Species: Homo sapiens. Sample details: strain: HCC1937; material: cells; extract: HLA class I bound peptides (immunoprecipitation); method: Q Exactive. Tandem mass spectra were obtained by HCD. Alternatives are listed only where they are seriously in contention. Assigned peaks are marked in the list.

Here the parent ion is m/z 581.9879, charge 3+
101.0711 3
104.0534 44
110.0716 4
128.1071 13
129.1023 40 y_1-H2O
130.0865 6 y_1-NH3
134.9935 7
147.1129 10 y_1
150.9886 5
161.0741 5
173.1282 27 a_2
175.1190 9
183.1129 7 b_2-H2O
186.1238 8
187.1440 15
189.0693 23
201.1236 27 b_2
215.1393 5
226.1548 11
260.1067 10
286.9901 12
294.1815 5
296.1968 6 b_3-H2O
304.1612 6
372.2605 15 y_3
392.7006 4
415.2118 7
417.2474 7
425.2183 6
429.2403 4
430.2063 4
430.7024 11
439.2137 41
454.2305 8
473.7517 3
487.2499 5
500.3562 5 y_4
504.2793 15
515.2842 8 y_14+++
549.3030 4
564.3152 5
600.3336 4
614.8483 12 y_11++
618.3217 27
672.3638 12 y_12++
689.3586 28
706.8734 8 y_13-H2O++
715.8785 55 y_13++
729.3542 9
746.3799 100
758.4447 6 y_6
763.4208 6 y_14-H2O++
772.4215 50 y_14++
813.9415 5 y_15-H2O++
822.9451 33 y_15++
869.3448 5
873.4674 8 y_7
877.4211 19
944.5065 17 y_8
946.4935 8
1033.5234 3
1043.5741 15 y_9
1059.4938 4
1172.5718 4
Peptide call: VTISDGKVADEEKPKK
Chance of being right: 99%
Alternative assignments: none close
PTMs: none | Formula: C75H130N20O27 | Calculated mass: 1742.9414 Da | Precursor mass error: +0.3 ppm | Protein match: E3 ubiquitin-protein ligase UBR4 (UBR4, Q5T4S7) | Taxon: Homo sapiens | Residues the ladder does not order: G6-K7, P14-K15